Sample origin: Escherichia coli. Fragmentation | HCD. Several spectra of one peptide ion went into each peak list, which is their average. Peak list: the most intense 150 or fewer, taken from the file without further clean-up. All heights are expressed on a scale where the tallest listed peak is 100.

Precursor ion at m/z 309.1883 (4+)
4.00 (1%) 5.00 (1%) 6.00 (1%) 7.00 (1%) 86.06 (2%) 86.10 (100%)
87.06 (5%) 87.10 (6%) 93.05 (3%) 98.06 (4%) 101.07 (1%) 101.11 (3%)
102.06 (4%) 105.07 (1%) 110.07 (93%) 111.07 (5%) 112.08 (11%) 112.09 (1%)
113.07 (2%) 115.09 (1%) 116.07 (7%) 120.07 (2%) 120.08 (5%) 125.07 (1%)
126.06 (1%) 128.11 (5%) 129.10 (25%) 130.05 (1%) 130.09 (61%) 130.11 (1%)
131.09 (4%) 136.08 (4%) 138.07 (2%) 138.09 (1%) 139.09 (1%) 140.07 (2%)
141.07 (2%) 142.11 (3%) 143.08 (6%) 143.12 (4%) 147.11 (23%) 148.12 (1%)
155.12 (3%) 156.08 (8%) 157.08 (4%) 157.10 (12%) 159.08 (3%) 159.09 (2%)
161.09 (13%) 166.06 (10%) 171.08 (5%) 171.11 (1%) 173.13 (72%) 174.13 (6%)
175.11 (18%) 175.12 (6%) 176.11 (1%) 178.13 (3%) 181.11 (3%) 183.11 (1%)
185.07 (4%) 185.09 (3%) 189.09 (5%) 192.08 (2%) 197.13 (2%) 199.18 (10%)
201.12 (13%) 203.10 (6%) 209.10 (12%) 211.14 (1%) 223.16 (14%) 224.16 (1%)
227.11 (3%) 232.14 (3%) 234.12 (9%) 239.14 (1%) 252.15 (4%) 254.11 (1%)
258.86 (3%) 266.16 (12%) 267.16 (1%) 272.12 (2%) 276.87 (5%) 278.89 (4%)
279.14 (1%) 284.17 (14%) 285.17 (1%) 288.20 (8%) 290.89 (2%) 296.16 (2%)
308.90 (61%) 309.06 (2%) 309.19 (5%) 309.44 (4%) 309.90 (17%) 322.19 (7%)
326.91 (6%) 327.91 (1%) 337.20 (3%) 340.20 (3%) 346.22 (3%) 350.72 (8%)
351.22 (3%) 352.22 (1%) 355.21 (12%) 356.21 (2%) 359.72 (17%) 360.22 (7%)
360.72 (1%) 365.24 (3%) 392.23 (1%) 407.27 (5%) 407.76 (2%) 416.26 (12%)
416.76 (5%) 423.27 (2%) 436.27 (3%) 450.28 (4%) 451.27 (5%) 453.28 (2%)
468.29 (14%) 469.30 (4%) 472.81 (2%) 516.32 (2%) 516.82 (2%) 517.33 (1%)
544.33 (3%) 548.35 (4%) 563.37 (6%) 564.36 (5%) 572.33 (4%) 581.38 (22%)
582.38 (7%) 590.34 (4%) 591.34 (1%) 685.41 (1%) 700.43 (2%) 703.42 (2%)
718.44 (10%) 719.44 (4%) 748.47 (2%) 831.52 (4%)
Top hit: TTSILHLLAHK
Confidence: very strong
Formula: C56H96N16O15; Intensity explained: 64%; Backbone bonds with an ion: 9 of 10; Protein match: Zinc chaperone YeiR (yeiR, P33030); Protein positions: 16-26; Species: Escherichia coli
Explained peaks: {"86.10": "imm. L/I", "87.10": "imm. L/I isotope", "101.11": "imm. K", "110.07": "imm. H", "111.07": "imm. H isotope", "129.10": "y1-H2O+", "130.09": "y1-NH3+", "130.11": "y1-H2O+ isotope", "131.09": "y1-NH3+ isotope", "147.11": "y1+", "148.12": "y1+ isotope", "161.09": "int TS-CO", "171.08": "int TS-H2O", "173.13": "int SI-CO", "174.13": "int SI-CO isotope", "175.11": "a2+", "176.11": "a2+ isotope", "181.11": "int AH-CO", "183.11": "int SI-H2O", "185.09": "b2-H2O+", "189.09": "int TS", "201.12": "int SI", "203.10": "b2+", "209.10": "int AH", "266.16": "y2-H2O+", "267.16": "y2-H2O+ isotope", "272.12": "b3-H2O+", "284.17": "y2+", "285.17": "y2+ isotope", "309.19": "parent++++", "309.44": "parent++++ isotope", "322.19": "int LAH", "337.20": "y3-H2O+", "355.21": "y3+", "356.21": "y3+ isotope", "359.72": "y6++", "360.22": "y6++ isotope", "360.72": "y6++ 2nd isotope", "416.26": "y7++", "416.76": "y7++ isotope", "450.28": "y4-H2O+", "451.27": "y4-NH3+", "468.29": "y4+", "469.30": "y4+ isotope", "472.81": "y8++", "581.38": "y5+", "582.38": "y5+ isotope", "718.44": "y6+", "719.44": "y6+ isotope", "831.52": "y7+"}